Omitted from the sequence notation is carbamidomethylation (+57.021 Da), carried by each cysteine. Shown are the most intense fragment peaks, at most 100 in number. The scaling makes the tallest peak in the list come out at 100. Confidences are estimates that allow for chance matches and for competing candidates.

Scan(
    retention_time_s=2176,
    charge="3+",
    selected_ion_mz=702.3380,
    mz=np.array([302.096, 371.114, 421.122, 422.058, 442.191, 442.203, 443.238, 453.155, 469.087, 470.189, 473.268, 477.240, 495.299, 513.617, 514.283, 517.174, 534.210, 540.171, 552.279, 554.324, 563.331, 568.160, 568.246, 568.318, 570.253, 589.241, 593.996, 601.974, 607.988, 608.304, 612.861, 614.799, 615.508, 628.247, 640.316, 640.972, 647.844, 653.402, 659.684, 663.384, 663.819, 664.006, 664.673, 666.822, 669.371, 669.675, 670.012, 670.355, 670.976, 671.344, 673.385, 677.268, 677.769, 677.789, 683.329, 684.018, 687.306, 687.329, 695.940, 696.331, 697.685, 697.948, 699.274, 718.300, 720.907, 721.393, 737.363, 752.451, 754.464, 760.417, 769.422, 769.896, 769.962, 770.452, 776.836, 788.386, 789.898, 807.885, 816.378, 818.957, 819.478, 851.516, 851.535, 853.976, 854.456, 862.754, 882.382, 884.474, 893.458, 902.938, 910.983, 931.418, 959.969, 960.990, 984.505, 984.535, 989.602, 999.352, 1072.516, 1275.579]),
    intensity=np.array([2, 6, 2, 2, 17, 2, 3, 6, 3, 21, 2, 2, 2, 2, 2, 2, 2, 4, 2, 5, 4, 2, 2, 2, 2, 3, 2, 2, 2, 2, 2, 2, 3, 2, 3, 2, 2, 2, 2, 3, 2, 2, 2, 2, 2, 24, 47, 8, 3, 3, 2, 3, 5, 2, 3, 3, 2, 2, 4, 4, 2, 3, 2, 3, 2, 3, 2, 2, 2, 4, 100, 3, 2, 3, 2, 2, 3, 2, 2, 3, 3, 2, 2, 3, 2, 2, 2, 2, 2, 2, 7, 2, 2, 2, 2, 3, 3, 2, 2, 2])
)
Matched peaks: b3 = 302.096, b4-98 = 371.114, b4 = 469.087, b5-98 = 470.189, a5 = 540.171, y5 = 554.324, y10(2+) = 563.331, b5 = 568.160, y16(3+) = 601.974, y11(2+) = 612.861, y17(3+) = 640.316, y6 = 653.402, y12(2+) = 663.384, parent-98(3+) = 669.675, parent-98(3+) M+1 = 670.012, b12(2+) = 677.268, y18(3+) = 683.329, parent-18(3+) = 696.331, y13(2+) = 720.907, y7 = 752.451, y14-18(2+) = 760.417, y14(2+) = 769.422, y15(2+) = 818.957, y8 = 851.535, b9-98 = 882.382, y16-18(2+) = 893.458, y17-98(2+) = 910.983, b17(2+) = 931.418, y17(2+) = 959.969
Peptide candidates:
- GEDS[Phospho]VPDTVHHVVVPVNPK, 99%
Molecular formula: C89H142N25O32P
Precursor mass error: -3.3 ppm
Matched intensity: 59%
Backbone bonds with an ion: 14 of 18
From protein: ATP-dependent RNA helicase DDX1 (DDX1, Q92499)
Species: Homo sapiens

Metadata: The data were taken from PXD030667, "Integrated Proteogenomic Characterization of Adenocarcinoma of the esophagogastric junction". Species of origin: Homo sapiens. The sample was digested using trypsin. Instrument used: autoflex.